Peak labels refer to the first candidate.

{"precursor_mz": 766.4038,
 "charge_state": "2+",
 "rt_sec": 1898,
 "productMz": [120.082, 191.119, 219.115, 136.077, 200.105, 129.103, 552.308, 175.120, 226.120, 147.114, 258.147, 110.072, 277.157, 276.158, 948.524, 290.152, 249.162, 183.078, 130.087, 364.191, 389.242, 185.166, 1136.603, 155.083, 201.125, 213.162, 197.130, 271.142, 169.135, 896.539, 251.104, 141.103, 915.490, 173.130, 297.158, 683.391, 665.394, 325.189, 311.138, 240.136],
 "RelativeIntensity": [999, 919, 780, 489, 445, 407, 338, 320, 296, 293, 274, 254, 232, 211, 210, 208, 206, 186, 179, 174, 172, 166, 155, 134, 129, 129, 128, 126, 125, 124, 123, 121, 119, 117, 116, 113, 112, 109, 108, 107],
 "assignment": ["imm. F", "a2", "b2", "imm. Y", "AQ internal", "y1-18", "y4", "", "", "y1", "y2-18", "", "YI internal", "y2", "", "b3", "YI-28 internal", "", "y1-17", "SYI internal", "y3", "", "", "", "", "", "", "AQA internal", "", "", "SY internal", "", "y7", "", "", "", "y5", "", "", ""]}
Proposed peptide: AFAQAQSYIYIEK
Reliability: almost certain, 99%
Other candidates: none in contention
PTMs: none | Molecular formula: C72H106N16O21 | Precursor error: +13.8 ppm | Share of listed intensity explained: 68% | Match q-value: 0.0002 | Stretches of unproven order: A1-F2, Q4-Q6, S7-Y8

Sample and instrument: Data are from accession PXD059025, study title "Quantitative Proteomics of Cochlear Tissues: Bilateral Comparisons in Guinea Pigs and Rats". Organisms in this study: Rattus norvegicus and Cavia porcellus. The sample: run type: fraction series; material: cochlea (whole tissue); health: healthy; extract: SDS-PAGE in-gel trypsin digest; fraction: gel slice 2. Proteins were subjected to digestion with trypsin. For these measurements the instrument was Q Exactive and fragmentation was done by HCD.